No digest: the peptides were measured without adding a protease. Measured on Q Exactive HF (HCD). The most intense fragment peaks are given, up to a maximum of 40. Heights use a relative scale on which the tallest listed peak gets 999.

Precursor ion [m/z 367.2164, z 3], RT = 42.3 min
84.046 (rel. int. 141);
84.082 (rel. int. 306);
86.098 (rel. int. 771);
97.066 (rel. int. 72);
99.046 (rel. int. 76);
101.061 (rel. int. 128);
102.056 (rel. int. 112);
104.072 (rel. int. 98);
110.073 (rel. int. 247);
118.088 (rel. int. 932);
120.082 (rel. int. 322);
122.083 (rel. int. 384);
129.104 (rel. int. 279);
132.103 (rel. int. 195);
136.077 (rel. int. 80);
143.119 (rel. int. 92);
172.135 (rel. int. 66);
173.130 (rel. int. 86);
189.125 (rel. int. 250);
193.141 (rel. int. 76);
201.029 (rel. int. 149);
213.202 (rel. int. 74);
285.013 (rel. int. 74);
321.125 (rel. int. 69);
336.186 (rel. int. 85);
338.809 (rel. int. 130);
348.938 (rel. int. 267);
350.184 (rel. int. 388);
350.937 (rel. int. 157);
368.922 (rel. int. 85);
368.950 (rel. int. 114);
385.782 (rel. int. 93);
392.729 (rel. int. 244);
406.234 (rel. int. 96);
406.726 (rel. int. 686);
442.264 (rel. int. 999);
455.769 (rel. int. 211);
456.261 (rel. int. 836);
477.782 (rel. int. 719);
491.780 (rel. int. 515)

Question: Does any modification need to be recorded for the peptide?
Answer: No reportable modification.

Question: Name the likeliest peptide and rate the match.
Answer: REQRELVAV
Match probability: 99%

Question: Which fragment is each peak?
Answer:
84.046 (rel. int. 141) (imm. E-H2O);
84.082 (rel. int. 306) (?);
86.098 (rel. int. 771) (imm. L/I);
97.066 (rel. int. 72) (?);
99.046 (rel. int. 76) (?);
101.061 (rel. int. 128) (?);
102.056 (rel. int. 112) (imm. E);
104.072 (rel. int. 98) (?);
110.073 (rel. int. 247) (?);
118.088 (rel. int. 932) (y1);
120.082 (rel. int. 322) (?);
122.083 (rel. int. 384) (?);
129.104 (rel. int. 279) (?);
132.103 (rel. int. 195) (?);
136.077 (rel. int. 80) (?);
143.119 (rel. int. 92) (?);
172.135 (rel. int. 66) (?);
173.130 (rel. int. 86) (?);
189.125 (rel. int. 250) (y2);
193.141 (rel. int. 76) (?);
201.029 (rel. int. 149) (?);
213.202 (rel. int. 74) (?);
285.013 (rel. int. 74) (?);
321.125 (rel. int. 69) (?);
336.186 (rel. int. 85) (?);
338.809 (rel. int. 130) (?);
348.938 (rel. int. 267) (?);
350.184 (rel. int. 388) (b5²⁺);
350.937 (rel. int. 157) (?);
368.922 (rel. int. 85) (?);
368.950 (rel. int. 114) (?);
385.782 (rel. int. 93) (?);
392.729 (rel. int. 244) (?);
406.234 (rel. int. 96) (?);
406.726 (rel. int. 686) (b6²⁺);
442.264 (rel. int. 999) (?);
455.769 (rel. int. 211) (?);
456.261 (rel. int. 836) (b7²⁺);
477.782 (rel. int. 719) (?);
491.780 (rel. int. 515) (b8²⁺)